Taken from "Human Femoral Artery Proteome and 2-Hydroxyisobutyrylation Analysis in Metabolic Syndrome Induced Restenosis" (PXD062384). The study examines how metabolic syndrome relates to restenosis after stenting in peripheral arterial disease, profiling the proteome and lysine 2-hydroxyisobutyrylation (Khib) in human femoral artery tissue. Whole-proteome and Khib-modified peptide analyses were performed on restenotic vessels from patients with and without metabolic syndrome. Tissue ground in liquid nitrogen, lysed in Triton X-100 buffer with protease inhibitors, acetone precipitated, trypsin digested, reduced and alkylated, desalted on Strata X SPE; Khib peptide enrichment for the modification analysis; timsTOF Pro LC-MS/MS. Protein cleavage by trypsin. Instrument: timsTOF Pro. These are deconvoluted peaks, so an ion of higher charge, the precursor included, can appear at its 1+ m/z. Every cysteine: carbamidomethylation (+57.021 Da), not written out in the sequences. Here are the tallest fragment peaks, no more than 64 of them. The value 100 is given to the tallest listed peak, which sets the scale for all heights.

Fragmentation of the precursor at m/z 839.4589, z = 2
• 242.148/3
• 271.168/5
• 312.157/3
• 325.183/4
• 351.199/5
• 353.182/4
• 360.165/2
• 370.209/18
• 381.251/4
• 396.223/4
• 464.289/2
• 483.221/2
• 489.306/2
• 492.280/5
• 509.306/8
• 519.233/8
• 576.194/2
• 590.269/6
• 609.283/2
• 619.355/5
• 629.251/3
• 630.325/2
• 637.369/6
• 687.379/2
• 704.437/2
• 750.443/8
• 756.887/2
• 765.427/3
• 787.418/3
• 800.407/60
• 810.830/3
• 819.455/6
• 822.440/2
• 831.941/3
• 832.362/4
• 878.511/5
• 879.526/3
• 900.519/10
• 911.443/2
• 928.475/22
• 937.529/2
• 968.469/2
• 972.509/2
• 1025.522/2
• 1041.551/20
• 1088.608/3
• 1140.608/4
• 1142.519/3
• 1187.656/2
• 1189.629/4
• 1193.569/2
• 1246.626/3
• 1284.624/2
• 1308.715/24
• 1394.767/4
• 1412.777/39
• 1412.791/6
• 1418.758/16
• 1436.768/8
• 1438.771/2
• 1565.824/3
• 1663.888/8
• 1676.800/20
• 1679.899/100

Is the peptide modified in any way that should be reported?
No, none to report.

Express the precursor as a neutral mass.
1676.903 Da, found by subtracting 1.00728 from the m/z and multiplying the difference by 2.

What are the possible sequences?
1. LQQPAVLQPLASCPR	near certain

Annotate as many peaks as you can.
800.41: y7, 1308.72: y12, 928.48: y8, 1041.55: y9, 370.21: b3, 1418.76: y13-H2O, 750.44: b7, 509.31: internal-PAVLQ, 519.23: y4, 1436.77: y13, 637.37: b6, 590.27: y5, 878.51: b8, 619.36: b6-H2O, 353.18: b3-NH3, 396.22: internal-QPAV, 381.25: internal-PAVL, 1140.61: y10, 242.15: b2, 911.44: y8-NH3

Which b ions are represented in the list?
b2, b3, b6, b7 and b8.

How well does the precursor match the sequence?
m/z calculated: 839.4589. Resulting error: 0.0 ppm.

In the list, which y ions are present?
y4, y5, y7, y8, y9, y10, y12 and y13.

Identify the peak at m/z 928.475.
The ion at m/z 928.475 is y8, corresponding to the last 8 residues (QPLASCPR), charge 1+.